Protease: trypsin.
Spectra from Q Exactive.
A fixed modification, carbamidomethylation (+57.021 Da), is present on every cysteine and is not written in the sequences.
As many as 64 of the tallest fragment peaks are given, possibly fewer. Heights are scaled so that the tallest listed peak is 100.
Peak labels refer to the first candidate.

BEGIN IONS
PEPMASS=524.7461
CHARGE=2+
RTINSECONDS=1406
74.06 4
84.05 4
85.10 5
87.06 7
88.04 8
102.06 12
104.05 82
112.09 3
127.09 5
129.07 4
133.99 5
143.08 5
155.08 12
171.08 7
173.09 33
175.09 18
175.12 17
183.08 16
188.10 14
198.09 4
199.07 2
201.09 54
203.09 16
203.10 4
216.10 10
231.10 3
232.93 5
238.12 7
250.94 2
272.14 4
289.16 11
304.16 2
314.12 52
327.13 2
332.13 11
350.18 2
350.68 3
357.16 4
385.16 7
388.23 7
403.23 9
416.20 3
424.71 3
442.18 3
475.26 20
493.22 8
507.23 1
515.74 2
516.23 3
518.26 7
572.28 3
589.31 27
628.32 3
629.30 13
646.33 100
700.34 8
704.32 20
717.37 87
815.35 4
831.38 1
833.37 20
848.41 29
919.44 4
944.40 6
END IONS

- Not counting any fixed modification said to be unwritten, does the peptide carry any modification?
  None.

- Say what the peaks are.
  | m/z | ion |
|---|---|
| 84.05 | imm(E-18) |
| 87.06 | imm(N) |
| 102.06 | a1 |
| 104.05 | imm(M) |
| 112.09 | imm(R-17) |
| 129.07 | int AG |
| 173.09 | a2 |
| 175.09 | int AM-28 |
| 175.12 | y1 |
| 183.08 | b2-18 |
| 201.09 | b2 |
| 203.09 | int AM |
| 272.14 | y2-17 |
| 289.16 | y2 |
| 314.12 | b3-18 |
| 332.13 | b3 |
| 350.18 | y7-18(2+) |
| 350.68 | y7-17(2+) |
| 385.16 | b4-18 |
| 388.23 | y3 |
| 416.20 | y8-17(2+) |
| 424.71 | y8(2+) |
| 442.18 | b5-18 |
| 475.26 | y4 |
| 572.28 | y5-17 |
| 589.31 | y5 |
| 628.32 | y6-18 |
| 629.30 | y6-17 |
| 646.33 | y6 |
| 700.34 | y7-17 |
| 717.37 | y7 |
| 831.38 | y8-17 |
| 848.41 | y8 |

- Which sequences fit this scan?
  EAMAGNSVNR
ID confidence: very strong, 99%

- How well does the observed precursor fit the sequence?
  Theory gives m/z 524.7456; the error is then +0.9 ppm.

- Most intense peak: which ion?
  m/z 646.33 is y6: the last 6 residues (GNSVNR), charge 1+.

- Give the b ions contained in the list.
  b2 and b3.

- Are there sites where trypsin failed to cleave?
  None were missed.